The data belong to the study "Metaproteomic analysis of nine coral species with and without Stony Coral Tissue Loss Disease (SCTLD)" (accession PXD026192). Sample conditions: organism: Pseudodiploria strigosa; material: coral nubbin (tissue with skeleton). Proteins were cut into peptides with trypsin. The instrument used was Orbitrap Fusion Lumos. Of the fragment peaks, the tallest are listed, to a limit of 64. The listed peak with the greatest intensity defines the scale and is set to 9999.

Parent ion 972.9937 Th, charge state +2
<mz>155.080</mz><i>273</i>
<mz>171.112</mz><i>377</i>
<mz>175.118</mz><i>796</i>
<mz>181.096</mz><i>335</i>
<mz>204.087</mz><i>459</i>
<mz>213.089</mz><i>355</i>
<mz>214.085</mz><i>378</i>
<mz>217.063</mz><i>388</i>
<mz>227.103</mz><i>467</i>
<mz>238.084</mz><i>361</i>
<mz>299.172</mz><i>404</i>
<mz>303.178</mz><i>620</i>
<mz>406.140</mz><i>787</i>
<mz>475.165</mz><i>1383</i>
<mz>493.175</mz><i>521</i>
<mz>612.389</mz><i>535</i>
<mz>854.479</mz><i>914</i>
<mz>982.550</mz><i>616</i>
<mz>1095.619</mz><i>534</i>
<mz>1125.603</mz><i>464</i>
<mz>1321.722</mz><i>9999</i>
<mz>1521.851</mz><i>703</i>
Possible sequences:
- EFM(+15.99)SLPELQQNPLVQR: 99%
Modified residues: oxidation on M3 | Elemental formula: C85H137N23O27S | Monoisotopic mass: 1943.9775 Da | Precursor mass error: -2.4 ppm | Cleavages seen: 8 of 15 | Measured neutral mass: 1943.973 Da | Order not fixed by the main ion series: E1-M3, S4-L5, P6-E7, Q10-N11, P12-V14
Annotation: 175.118: y1 +R, 303.178: y2 +Q, 612.389: y5 +PLV, 854.479: y7 +QN, 982.550: y8 +Q, 1095.619: y9 +L, 1321.722: y11 +PE, 1521.851: y13 +SL, 406.140: b3-H2O, 493.175: b4-H2O, 227.103: internal PE